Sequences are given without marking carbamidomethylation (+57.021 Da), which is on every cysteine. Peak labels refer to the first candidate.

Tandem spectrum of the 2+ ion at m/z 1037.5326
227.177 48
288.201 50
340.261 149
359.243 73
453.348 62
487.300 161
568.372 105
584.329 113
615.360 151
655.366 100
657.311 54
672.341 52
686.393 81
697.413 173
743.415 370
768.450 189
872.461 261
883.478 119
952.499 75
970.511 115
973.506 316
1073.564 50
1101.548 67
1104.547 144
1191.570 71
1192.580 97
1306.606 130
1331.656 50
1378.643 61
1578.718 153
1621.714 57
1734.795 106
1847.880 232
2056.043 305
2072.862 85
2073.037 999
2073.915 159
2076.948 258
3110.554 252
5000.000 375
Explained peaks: y2 at 288.20; y3 at 359.24; y4 at 487.30; y5 at 615.36; y6 at 686.39; y7 at 743.42; y8 at 872.46; y9 at 973.51; y10 at 1104.55; y11 at 1191.57; y12 at 1306.61; y15 at 1621.71; y16 at 1734.80; y17 at 1847.88; b2 at 227.18; b3 at 340.26; b4 at 453.35; b5 at 568.37; b6 at 697.41; b7 at 768.45; b8 at 883.48; b9 at 970.51; b10 at 1101.55; b12 at 1331.66; b9-H2O at 952.50; y11 isotope at 1192.58
Top candidate: IIILDEADSMTEGAQQALR, 99%
PTMs: none | Molecular formula: C87H148N24O32S | Matched intensity: 53% | Measured neutral mass: 2073.051 Da | Order not fixed by the main ion series: L18-R19

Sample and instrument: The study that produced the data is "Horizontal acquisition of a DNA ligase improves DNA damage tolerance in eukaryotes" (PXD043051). organism=Adineta vaga. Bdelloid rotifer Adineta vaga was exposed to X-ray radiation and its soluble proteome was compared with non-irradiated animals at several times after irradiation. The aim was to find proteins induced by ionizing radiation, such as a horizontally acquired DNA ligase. Sample conditions: material: whole animal soluble protein extract. Digest: trypsin. Instrument of acquisition: timsTOF Pro.